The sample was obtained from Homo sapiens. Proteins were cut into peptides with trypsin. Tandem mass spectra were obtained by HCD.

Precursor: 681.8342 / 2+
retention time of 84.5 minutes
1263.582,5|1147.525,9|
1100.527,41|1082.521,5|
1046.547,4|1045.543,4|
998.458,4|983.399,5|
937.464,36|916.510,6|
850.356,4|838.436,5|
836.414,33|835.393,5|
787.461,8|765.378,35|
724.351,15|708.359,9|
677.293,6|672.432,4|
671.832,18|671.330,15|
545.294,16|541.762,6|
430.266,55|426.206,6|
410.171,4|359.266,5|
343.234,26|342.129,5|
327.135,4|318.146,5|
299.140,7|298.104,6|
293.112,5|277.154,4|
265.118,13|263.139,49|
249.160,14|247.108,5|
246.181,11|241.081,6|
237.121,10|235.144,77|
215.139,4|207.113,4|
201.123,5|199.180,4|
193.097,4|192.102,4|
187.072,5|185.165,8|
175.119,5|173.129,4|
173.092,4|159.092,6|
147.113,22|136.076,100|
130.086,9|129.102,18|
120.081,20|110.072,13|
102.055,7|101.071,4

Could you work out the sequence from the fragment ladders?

A neutral mass of 1361.654 Da follows from the precursor at m/z 681.8342 with charge 2+.

y series from the C-terminal end, starting value H2O + H+ (19.018):
y1 147.113: +128.095 = K
y2 246.181: +99.068 = V
y3 343.234: +97.053 = P
y4 430.266: +87.032 = S
y5 545.294: +115.028 = a mass that would fit D
y6 708.359: +163.065 = Y
y7 765.378: +57.019 = G
y8 836.414: +71.036 = A
y9 937.464: +101.050 = T
y10 1100.527: +163.063 = Y
y11 1263.582: +163.055 = Y
Beyond the last y ion, up to the whole peptide (MH+): 99.08 = V

From the N-terminus, the b series, with one proton (1.007) as its origin:
b2 263.139: +262.132 = maybe V + Y; order not shown
b3 426.206: +163.067 = Y

Combined: VYYTAGY[115.028]SPVK. These steps give only the mass of each gap.

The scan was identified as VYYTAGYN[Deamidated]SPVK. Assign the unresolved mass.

- N[Deamidated]: calculated 115.027, observed 115.028
The peptide's calculated mass is 1361.650 Da.

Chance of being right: 0.99
Peak assignments:
- y1-H2O, 129.10
- y1-NH3, 130.09
- Imm-Y, 136.08
- y1, 147.11
- TA internal, 173.09
- a2, 235.14
- y2, 246.18
- YT-H2O internal, 247.11
- b2, 263.14
- YT internal, 265.12
- YY-CO internal, 299.14
- YY internal, 327.14
- y3, 343.23
- b3, 426.21
- y4, 430.27
- y10-H2O++, 541.76
- y5, 545.29
- y6, 708.36
- y7, 765.38
- y8, 836.41
- y9, 937.46
- y10-H2O, 1082.52
- y10, 1100.53
- y11, 1263.58